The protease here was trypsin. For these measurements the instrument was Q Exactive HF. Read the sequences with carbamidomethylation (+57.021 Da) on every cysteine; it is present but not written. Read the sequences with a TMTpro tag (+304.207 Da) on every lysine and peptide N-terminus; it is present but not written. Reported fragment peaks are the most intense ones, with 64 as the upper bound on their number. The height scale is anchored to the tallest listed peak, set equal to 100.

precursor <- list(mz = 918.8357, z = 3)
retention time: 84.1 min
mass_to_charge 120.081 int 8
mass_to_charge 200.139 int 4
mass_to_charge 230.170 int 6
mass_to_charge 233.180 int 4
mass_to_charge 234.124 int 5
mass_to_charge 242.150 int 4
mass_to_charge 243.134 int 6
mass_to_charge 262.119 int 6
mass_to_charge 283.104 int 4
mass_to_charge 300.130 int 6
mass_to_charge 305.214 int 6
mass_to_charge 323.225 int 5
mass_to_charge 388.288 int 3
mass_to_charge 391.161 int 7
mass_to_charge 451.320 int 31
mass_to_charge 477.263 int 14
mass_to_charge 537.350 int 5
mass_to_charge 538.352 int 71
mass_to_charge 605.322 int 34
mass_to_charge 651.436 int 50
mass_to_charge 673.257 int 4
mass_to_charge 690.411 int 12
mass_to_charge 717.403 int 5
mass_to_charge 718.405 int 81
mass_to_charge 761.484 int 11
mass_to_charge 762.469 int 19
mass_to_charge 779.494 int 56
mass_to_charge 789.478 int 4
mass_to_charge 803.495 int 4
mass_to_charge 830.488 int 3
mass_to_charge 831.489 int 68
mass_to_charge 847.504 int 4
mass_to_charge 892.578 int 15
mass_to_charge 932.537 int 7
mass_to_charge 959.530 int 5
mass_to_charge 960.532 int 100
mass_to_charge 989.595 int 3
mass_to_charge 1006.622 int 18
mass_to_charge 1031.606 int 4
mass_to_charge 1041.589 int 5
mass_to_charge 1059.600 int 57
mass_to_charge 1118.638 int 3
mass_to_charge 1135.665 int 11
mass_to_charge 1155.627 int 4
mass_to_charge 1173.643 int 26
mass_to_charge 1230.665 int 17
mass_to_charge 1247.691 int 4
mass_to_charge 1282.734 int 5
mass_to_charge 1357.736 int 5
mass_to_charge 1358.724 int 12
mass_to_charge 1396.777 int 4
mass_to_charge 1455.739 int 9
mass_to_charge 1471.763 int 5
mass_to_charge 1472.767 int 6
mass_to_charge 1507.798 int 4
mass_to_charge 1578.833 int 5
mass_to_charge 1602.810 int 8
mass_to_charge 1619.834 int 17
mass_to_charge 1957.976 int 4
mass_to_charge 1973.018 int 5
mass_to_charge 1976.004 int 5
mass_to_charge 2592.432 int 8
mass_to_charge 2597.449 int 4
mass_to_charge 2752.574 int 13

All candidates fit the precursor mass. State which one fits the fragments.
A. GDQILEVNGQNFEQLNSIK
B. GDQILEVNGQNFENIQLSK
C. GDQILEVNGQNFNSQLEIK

Candidate B. Matched ions (b and y): 17 for A, 21 for B and 15 for C.

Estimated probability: 99%
Peak assignments:
F immonium: 120.081
int. NF-CO: 234.124
int. QI: 242.150
int. LE: 243.134
int. NF: 262.119
int. NGQ: 300.130
whole tag: 305.214
int. NFE: 391.161
y1: 451.320
b2: 477.263
y2: 538.352
b3: 605.322
y3: 651.436
a4: 690.411
b4: 718.405
y4-H2O: 761.484
y4-NH3: 762.469
y4: 779.494
a5: 803.495
b5: 831.489
y5: 892.578
a6: 932.537
b6: 960.532
y6-NH3: 989.595
y6: 1006.622
a7: 1031.606
b7-H2O: 1041.589
b7: 1059.600
y7-NH3: 1118.638
y7: 1135.665
b8-H2O: 1155.627
b8: 1173.643
b9: 1230.665
y8: 1282.734
b10: 1358.724
y9: 1396.777
b11-NH3: 1455.739
b11: 1472.767
y10-NH3: 1507.798
b12-NH3: 1602.810
b12: 1619.834
b15: 1976.004